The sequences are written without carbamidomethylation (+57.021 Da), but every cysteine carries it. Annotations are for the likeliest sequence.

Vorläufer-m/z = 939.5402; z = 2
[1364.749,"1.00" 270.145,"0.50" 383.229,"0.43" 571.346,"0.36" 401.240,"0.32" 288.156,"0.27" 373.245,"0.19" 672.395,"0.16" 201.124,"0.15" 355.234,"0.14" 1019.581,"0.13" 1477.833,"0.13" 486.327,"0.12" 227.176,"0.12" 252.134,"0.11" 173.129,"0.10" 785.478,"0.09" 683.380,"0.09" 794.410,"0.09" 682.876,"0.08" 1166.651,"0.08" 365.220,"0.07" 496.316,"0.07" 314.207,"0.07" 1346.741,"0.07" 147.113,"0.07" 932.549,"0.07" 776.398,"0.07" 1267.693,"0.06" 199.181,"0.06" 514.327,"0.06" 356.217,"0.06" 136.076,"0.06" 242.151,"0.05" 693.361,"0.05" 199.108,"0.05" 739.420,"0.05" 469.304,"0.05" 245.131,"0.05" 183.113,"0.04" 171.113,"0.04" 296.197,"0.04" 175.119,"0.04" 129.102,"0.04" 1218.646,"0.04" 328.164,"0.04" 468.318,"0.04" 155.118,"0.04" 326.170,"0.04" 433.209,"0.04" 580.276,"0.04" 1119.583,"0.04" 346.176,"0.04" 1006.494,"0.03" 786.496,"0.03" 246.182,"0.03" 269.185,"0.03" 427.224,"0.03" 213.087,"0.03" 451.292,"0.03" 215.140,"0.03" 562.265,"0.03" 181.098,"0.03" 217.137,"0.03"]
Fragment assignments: 129.10 -> y1-18, 147.11 -> y1, 171.11 -> internal-PT-28, 173.13 -> a2, 181.10 -> internal-PT-18, 183.11 -> b2-18, 199.11 -> internal-PT, 199.18 -> internal-IL-28, 201.12 -> b2, 213.09 -> internal-PD, 215.14 -> internal-LT, 227.18 -> internal-IL, 246.18 -> y2, 270.15 -> b3-18, 288.16 -> b3, 296.20 -> internal-SIL-18, 314.21 -> internal-SIL, 326.17 -> internal-PDI, 328.16 -> internal-PTF-18, 346.18 -> internal-PTF, 373.25 -> a4, 383.23 -> b4-18, 401.24 -> b4, 427.22 -> internal-LTPD, 433.21 -> internal-PTFS, 486.33 -> a5, 496.32 -> b5-18, 514.33 -> b5, 571.35 -> y5, 580.28 -> internal-PTFSF, 672.40 -> y6, 682.88 -> y12^2+, 683.38 -> y12^2+ isotope, 693.36 -> internal-PTFSFL, 739.42 -> y13^2+, 785.48 -> y7, 932.55 -> y8, 1019.58 -> y9, 1166.65 -> y10, 1267.69 -> y11, 1346.74 -> y12-18, 1364.75 -> y12, 1477.83 -> y13
Best hit: LSSILPTFSFLTPDIVK - 0.99
Modified residues: none; Chemical formula: C90H144N18O25; Mass error: +5.8 ppm; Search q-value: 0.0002; From protein: AsmA2 domain-containing protein (GPY51_21840, A0A6L9JPW2)

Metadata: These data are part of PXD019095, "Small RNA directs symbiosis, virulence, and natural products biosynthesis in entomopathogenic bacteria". The analysed material came from Photorhabdus laumondii. Protein cleavage by trypsin. Instrument = Q Exactive.